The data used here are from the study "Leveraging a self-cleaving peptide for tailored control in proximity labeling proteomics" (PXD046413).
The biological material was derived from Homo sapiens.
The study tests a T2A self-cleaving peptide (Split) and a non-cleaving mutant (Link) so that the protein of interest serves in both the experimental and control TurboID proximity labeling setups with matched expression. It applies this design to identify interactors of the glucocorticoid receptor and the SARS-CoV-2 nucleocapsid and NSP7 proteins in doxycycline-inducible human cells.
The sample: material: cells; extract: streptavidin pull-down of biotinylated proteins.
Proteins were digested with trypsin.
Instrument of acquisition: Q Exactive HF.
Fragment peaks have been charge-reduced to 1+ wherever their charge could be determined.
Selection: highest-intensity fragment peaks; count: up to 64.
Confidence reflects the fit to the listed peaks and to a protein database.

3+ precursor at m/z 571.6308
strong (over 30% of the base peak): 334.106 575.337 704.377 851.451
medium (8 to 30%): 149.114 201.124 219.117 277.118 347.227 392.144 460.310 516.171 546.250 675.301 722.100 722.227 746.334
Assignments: 575.337 (y9 2+), 392.144 (b3 +DFE)
Possible peptides:
1. DFEATLLQM(ox)FGLRR - 60%
2. something unlisted - 40%
Neutral mass: 1711.871 Da